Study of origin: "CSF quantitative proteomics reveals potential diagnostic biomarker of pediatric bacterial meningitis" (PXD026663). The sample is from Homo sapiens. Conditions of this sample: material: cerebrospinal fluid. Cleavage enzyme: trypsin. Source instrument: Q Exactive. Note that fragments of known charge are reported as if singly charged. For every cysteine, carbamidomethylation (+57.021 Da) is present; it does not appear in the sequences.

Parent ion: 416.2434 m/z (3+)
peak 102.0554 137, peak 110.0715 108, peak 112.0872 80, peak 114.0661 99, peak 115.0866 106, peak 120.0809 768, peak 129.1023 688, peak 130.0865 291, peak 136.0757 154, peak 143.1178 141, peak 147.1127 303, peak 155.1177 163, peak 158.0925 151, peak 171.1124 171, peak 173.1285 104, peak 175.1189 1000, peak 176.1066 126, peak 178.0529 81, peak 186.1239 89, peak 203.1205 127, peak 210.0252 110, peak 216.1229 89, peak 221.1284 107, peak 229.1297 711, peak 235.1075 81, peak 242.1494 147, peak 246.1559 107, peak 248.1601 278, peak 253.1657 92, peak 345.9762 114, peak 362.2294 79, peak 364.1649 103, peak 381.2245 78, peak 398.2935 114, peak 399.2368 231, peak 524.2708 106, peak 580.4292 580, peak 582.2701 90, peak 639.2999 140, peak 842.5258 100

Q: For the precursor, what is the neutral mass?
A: M = (m/z − 1.00728) × 3 = 1245.708 Da.

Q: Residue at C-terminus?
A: K, lysine.

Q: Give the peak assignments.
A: y1 (147.1127), y2 (248.1601), y4 (524.2708), y5 (639.2999), b6 2+ (362.2294), y1-H2O (129.1023), y1-NH3 (130.0865), b2-NH3 (253.1657), immonium E (102.0554), immonium R-NH3 (112.0872), immonium F (120.0809)

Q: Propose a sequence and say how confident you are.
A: LRKPLDFETK
P(correct): 99%

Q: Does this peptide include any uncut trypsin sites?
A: The number of missed sites is 1: after R2.